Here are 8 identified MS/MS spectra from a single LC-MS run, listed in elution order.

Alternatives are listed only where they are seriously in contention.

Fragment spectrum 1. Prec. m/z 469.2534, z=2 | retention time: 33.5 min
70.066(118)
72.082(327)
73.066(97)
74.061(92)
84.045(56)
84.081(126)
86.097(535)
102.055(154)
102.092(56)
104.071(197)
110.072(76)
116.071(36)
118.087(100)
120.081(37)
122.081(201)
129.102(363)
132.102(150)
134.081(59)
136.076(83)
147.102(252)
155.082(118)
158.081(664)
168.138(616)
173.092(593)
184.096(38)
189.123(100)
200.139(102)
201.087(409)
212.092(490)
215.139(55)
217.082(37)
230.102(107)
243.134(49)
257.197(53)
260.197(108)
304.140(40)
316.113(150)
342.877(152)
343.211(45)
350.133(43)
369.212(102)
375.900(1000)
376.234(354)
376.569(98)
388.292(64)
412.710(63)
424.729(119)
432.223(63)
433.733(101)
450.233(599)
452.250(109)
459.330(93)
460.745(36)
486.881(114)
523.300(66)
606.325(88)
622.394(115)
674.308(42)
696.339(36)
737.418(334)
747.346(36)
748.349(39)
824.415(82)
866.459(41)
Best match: AEDYAKKL, probability 0.99
Share of listed intensity explained: 31% | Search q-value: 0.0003 | Organism: Homo sapiens
Peak identities: 84.05 -> Imm-E-H2O, 84.08 -> Imm-K-NH3, 86.10 -> Imm-L/I, 102.06 -> Imm-E, 132.10 -> y(1)+, 136.08 -> Imm-Y, 173.09 -> a(2)+, 201.09 -> b(2)+, 260.20 -> y(2)+, 316.11 -> b(3)+, 350.13 -> int DYA, 369.21 -> y(6)++, 388.29 -> y(3)+, 424.73 -> y(7)-H2O++, 433.73 -> y(7)++, 459.33 -> y(4)+, 460.75 -> precursor-NH3++, 622.39 -> y(5)+, 737.42 -> y(6)+, 866.46 -> y(7)+

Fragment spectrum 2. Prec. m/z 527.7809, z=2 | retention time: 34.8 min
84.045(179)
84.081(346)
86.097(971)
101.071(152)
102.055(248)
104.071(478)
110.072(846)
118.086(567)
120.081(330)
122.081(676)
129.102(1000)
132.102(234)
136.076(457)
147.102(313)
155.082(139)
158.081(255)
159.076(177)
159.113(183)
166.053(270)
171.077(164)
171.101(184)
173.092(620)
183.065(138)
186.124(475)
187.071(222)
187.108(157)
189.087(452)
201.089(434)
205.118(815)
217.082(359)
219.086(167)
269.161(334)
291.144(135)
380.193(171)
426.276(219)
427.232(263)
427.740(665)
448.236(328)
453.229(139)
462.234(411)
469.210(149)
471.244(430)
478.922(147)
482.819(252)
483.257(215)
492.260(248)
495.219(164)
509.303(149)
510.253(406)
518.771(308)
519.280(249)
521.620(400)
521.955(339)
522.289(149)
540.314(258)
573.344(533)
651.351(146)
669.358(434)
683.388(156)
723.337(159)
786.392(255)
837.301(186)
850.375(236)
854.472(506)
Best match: AEGKELGTHL, probability 0.99
Share of listed intensity explained: 38% | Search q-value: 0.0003 | Organism: Homo sapiens
Peak identities: 84.05 -> Imm-E-H2O, 84.08 -> Imm-K-NH3, 86.10 -> Imm-L/I, 102.06 -> Imm-E, 110.07 -> Imm-H, 132.10 -> y(1)+, 173.09 -> a(2)+, 201.09 -> b(2)+, 269.16 -> y(2)+, 427.23 -> y(4)+, 427.74 -> y(8)++, 453.23 -> b(9)-H2O++, 462.23 -> b(9)++, 483.26 -> y(9)-H2O++, 492.26 -> y(9)++, 518.77 -> precursor-H2O++, 540.31 -> y(5)+, 651.35 -> y(6)-H2O+, 669.36 -> y(6)+, 786.39 -> b(8)+, 854.47 -> y(8)+

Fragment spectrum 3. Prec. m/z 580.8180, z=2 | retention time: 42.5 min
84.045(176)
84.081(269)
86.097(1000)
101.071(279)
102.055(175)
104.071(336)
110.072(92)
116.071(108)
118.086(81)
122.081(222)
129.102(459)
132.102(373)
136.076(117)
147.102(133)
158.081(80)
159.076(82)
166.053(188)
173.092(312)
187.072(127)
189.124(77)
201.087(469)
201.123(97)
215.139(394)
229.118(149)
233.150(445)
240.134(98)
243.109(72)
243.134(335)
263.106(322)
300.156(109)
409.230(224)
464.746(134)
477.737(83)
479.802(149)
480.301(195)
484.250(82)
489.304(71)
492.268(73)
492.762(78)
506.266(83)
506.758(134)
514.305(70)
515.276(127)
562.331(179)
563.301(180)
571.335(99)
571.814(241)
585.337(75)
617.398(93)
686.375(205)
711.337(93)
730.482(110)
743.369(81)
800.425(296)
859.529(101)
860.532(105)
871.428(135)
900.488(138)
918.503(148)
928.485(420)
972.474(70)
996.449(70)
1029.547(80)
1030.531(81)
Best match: LESRVTNQTL, probability 0.99
Share of listed intensity explained: 44% | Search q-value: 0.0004 | Organism: Homo sapiens
Peak identities: 84.05 -> Imm-E-H2O, 86.10 -> Imm-L/I, 101.07 -> Imm-Q, 102.06 -> Imm-E, 132.10 -> y(1)+, 201.12 -> int VT, 215.14 -> a(2)+, 233.15 -> y(2)+, 243.11 -> int NQ, 243.13 -> b(2)+, 464.75 -> b(8)++, 506.27 -> b(9)-H2O++, 506.76 -> b(9)-NH3++, 515.28 -> b(9)++, 571.81 -> precursor-H2O++, 585.34 -> b(5)+, 800.43 -> b(7)+, 900.49 -> y(8)-H2O+, 918.50 -> y(8)+, 928.49 -> b(8)+
Probable second peptide in the scan: AEVELKKGATL, charge 2, m/z 579.84; its peaks: 201.09 -> b(2)+, 300.16 -> b(3)+, 489.30 -> y(5)+, 617.40 -> y(6)+, 730.48 -> y(7)+, 859.53 -> y(8)+

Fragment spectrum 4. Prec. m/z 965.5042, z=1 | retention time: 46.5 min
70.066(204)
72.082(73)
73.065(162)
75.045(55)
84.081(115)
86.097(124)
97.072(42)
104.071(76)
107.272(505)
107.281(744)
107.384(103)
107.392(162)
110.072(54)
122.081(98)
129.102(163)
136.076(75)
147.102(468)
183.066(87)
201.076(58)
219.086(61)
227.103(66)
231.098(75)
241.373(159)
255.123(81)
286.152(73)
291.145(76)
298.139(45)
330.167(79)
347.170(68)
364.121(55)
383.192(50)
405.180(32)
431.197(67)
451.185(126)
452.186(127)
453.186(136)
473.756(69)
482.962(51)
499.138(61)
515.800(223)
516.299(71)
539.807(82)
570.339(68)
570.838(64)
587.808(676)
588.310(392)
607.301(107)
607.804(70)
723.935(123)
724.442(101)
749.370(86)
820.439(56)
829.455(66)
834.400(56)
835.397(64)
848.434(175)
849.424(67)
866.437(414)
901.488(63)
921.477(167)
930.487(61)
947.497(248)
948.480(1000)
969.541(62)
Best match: VKERGDYV, probability 0.85
Share of listed intensity explained: 24%
Peak identities: 72.08 -> Imm-V, 84.08 -> Imm-K-NH3, 136.08 -> Imm-Y, 570.34 -> b(5)+, 848.43 -> b(7)+, 849.42 -> y(7)-NH3+, 866.44 -> y(7)+, 947.50 -> precursor-H2O+, 948.48 -> precursor-NH3+

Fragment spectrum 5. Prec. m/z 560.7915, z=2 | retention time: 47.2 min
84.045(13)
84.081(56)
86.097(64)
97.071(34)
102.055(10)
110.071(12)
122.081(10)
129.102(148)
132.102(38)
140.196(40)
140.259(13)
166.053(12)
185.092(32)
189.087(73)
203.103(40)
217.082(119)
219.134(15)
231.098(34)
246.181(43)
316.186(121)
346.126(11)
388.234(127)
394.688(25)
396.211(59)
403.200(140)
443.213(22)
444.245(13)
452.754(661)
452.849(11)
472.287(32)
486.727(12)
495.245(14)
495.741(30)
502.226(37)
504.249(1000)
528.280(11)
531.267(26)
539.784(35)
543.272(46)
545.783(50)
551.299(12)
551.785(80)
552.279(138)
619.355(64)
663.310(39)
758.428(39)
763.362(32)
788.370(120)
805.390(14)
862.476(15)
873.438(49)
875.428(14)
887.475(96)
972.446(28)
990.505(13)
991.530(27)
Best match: SEERFRPSL, probability 0.99
Share of listed intensity explained: 53% | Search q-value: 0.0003 | Organism: Homo sapiens
Peak identities: 84.05 -> Imm-E-H2O, 86.10 -> Imm-L/I, 102.06 -> Imm-E, 132.10 -> y(1)+, 185.09 -> int PS, 189.09 -> a(2)+, 217.08 -> b(2)+, 219.13 -> y(2)+, 316.19 -> y(3)+, 346.13 -> b(3)+, 388.23 -> y(6)++, 394.69 -> b(6)-NH3++, 403.20 -> b(6)++, 443.21 -> b(7)-NH3++, 444.25 -> y(7)-NH3++, 452.75 -> y(7)++, 472.29 -> y(4)+, 486.73 -> b(8)-NH3++, 495.25 -> b(8)++, 502.23 -> b(4)+, 551.79 -> precursor-H2O++, 552.28 -> precursor-NH3++, 619.36 -> y(5)+, 758.43 -> y(6)-NH3+, 788.37 -> b(6)-NH3+, 805.39 -> b(6)+, 887.48 -> y(7)-NH3+, 972.45 -> b(8)-NH3+

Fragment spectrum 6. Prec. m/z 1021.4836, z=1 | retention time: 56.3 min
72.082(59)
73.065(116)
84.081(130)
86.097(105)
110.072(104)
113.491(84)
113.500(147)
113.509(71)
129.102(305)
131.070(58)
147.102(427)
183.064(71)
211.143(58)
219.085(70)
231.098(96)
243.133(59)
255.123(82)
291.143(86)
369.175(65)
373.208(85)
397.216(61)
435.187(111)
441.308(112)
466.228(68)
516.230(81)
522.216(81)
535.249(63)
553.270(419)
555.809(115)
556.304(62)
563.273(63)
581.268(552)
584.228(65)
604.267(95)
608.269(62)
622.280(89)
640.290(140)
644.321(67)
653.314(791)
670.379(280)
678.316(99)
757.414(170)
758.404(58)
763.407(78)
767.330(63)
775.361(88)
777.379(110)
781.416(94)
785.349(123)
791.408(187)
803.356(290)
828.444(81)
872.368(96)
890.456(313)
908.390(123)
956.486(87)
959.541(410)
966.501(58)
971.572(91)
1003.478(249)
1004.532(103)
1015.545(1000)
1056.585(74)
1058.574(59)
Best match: [-17.0265]-QEKPSSYSL, probability 0.99
Share of listed intensity explained: 32% | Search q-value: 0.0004 | Organism: Homo sapiens
Peak identities: 84.08 -> Imm-K-NH3, 86.10 -> Imm-L/I, 369.18 -> b(3)+, 435.19 -> int PSSY, 466.23 -> b(4)+, 522.22 -> int PSSYS, 535.25 -> b(5)-H2O+, 553.27 -> b(5)+, 622.28 -> b(6)-H2O+, 640.29 -> b(6)+, 653.31 -> y(6)+, 763.41 -> y(7)-H2O+, 775.36 -> a(7)+, 781.42 -> y(7)+, 785.35 -> b(7)-H2O+, 803.36 -> b(7)+, 872.37 -> b(8)-H2O+, 1003.48 -> precursor-H2O+
Probable second peptide in the scan: IESNHPIVL, charge 1, m/z 1021.57; its peaks: 243.13 -> b(2)+, 441.31 -> y(4)+, 581.27 -> b(5)+, 678.32 -> b(6)+, 791.41 -> b(7)+

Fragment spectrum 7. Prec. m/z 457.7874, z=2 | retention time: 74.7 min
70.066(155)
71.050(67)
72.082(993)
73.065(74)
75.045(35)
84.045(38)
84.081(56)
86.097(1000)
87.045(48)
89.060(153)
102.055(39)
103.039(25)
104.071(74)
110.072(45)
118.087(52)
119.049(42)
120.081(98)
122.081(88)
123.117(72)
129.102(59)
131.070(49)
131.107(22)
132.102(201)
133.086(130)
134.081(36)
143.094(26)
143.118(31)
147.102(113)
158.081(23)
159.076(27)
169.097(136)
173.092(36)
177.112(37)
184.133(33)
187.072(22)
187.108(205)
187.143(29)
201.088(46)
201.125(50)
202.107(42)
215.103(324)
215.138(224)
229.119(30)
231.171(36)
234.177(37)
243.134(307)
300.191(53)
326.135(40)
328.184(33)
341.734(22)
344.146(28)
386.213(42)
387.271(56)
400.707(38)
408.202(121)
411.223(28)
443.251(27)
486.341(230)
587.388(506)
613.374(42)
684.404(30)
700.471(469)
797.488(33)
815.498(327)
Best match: VDLTVRVL, probability 0.99
Share of listed intensity explained: 64% | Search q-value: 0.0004 | Organism: Homo sapiens
Peak identities: 72.08 -> Imm-V, 86.10 -> Imm-L/I, 132.10 -> y(1)+, 187.11 -> a(2)+, 187.14 -> int LT-CO, 201.13 -> int TV, 215.10 -> b(2)+, 215.14 -> int LT, 229.12 -> int DL, 231.17 -> y(2)+, 300.19 -> a(3)+, 328.18 -> b(3)+, 341.73 -> y(6)-H2O++, 387.27 -> y(3)+, 411.22 -> b(4)-H2O+, 486.34 -> y(4)+, 587.39 -> y(5)+, 684.40 -> b(6)+, 700.47 -> y(6)+, 797.49 -> y(7)-H2O+, 815.50 -> y(7)+

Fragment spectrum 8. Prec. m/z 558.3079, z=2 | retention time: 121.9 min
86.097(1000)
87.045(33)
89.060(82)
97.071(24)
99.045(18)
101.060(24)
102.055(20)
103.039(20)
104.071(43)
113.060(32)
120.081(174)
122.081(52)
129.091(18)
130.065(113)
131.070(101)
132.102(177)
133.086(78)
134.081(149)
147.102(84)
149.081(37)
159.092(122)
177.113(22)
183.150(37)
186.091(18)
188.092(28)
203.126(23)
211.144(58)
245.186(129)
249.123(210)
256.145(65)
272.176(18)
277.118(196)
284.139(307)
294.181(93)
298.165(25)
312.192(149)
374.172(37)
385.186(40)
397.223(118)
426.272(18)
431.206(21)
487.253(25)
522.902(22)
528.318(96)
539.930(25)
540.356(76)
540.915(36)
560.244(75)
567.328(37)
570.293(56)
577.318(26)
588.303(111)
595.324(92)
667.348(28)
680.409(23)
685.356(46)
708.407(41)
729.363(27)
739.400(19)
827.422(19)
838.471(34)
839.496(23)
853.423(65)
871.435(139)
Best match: FEPLTPWIL, probability 0.90
Share of listed intensity explained: 71% | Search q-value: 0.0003 | Organism: Homo sapiens
Peak identities: 86.10 -> Imm-L/I, 102.06 -> Imm-E, 120.08 -> Imm-F, 132.10 -> y(1)+, 159.09 -> Imm-W, 183.15 -> int PL-CO, 211.14 -> int PL, 245.19 -> y(2)+, 249.12 -> a(2)+, 256.15 -> int PW-CO, 277.12 -> b(2)+, 284.14 -> int PW, 294.18 -> int PLT-H2O, 312.19 -> int PLT, 374.17 -> b(3)+, 385.19 -> int TPW, 397.22 -> int PWI, 487.25 -> b(4)+, 528.32 -> y(4)+, 570.29 -> b(5)-H2O+, 588.30 -> b(5)+, 595.32 -> int PLTPW, 667.35 -> b(6)-H2O+, 685.36 -> b(6)+, 708.41 -> int PLTPWI, 839.50 -> y(7)+, 853.42 -> b(7)-H2O+, 871.44 -> b(7)+

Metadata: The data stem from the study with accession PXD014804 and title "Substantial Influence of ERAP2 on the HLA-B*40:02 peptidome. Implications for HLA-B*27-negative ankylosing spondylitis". The sample derives from Homo sapiens. The study asks how the aminopeptidase ERAP2 shapes the peptide repertoire presented by HLA-B*40:02, an MHC class I allele linked to ankylosing spondylitis. HLA-B*40:02-bound peptides from wild-type and CRISPR ERAP2-knockout C1R-B*40:02 transfectant cells were compared by label-free quantitative LC-MS/MS, with three independent preparations per cell line. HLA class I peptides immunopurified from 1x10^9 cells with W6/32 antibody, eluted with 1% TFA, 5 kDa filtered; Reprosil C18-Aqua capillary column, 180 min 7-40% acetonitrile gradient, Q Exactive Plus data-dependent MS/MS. Recorded for this sample: strain: HMy2.C1R transfected with HLA-B*40:02; material: B lymphoblastoid cells; extract: HLA class I-bound peptides (W6/32 immunoaffinity, acid elution). These peptides were analyzed without prior protease digestion. Fragmented by HCD.